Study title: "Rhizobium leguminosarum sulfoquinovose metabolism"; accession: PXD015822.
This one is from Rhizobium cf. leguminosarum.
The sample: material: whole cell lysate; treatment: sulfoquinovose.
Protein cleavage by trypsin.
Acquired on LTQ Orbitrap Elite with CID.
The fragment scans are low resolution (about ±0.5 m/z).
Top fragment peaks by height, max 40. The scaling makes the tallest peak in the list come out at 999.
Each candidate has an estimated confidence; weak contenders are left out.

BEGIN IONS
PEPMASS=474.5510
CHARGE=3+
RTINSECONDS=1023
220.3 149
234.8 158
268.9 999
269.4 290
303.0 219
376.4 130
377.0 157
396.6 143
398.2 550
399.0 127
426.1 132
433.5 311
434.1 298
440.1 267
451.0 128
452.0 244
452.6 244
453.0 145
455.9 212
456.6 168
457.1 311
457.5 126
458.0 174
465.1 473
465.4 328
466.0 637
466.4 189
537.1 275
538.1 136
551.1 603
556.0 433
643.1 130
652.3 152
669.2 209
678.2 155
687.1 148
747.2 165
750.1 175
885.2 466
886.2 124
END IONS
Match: HDSTDITDPHQR (0.99)
Theoretical neutral mass: 1420.6331 Da
Share of listed intensity explained: 40%
Termini: one end was not made by the enzyme
Marked peaks: y4++ at 268.9 | y2 at 303.0 | y7++ at 433.5 | y3 at 440.1 | y4 at 537.1 | b10-H2O++ at 551.1 | b5 at 556.0 | y11++ at 643.1 | y5 at 652.3 | b6 at 669.2 | b8 at 885.2 | b8 13C at 886.2